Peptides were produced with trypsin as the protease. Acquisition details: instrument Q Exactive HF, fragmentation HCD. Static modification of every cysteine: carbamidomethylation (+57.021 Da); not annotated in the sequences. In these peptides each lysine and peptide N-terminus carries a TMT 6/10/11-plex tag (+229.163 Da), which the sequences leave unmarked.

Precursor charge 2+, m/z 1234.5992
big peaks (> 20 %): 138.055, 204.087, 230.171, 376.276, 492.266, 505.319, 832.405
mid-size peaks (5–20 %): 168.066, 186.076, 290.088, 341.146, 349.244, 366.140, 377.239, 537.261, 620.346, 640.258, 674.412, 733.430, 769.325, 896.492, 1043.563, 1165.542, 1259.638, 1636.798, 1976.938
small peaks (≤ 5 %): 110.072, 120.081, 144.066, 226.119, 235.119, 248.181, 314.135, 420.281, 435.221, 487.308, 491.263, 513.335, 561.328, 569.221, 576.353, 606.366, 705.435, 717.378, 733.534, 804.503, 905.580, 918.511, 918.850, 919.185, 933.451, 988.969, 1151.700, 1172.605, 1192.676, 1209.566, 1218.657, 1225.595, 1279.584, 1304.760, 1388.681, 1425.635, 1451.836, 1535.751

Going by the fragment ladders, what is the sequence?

Precursor m/z = 1234.5992, charge = 2+, neutral mass = 2467.184 Da.

y ladder from the C-terminus, baseline water + proton = 19.018:
y1 376.276: +357.258 = K(+229.16)
y2 505.319: +129.043 = E
y3 620.346: +115.027 = D
y4 733.430: +113.084 = L/I
y5 896.492: +163.062 = Y
y6 1043.563: +147.071 = F
y7 1172.605: +129.042 = E
y8 1259.638: +87.033 = S
y9 1388.681: +129.043 = E
y10 1535.751: +147.070 = F
y11 1636.798: +101.047 = T
y? 1976.938: +340.140 = residues left unassigned
Delta mass, final y ion to intact peptide (MH+): 491.25 = perhaps D + F, or M + M, after taking off the terminal +229.16 (order unknown)

b ions: N-terminus first, starting mass one proton (1.007):
b1 377.239: +376.232 = F with the terminal +229.16
b2 492.266: +115.027 = D
b4 717.378: +225.112 = perhaps P + Q (order unknown)
b5 832.405: +115.027 = D
b6 933.451: +101.046 = T
b8 1209.566: +276.115 = perhaps E + F (order unknown)
b10 1425.635: +216.069 = perhaps D + T, or E + S (order unknown)

So far the sequence reads FD<gap 225.112>DTFESEFYLDEK, with masses in place of the unread parts. L is written for L/I.

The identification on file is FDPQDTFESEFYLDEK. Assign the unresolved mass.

225.112: PQ, 225.111 by calculation
Its calculated mass is 2467.184 Da, and the precursor gives 2467.184.

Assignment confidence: very high, 99%
Ions assigned:
m/z 376.276: y1
m/z 505.319: y2
m/z 620.346: y3
m/z 733.430: y4
m/z 896.492: y5
m/z 1043.563: y6
m/z 1172.605: y7
m/z 1259.638: y8
m/z 1388.681: y9
m/z 1535.751: y10
m/z 1636.798: y11
m/z 1976.938: y14
m/z 988.969: y14++
m/z 377.239: b1
m/z 492.266: b2
m/z 717.378: b4
m/z 832.405: b5
m/z 933.451: b6
m/z 1209.566: b8
m/z 1425.635: b10
m/z 487.308: y2-H2O
m/z 349.244: a1
m/z 561.328: a3
m/z 1225.595: p-H2O++
m/z 226.119: internal-PQ
m/z 341.146: internal-DPQ
m/z 120.081: immonium F
m/z 230.171: whole tag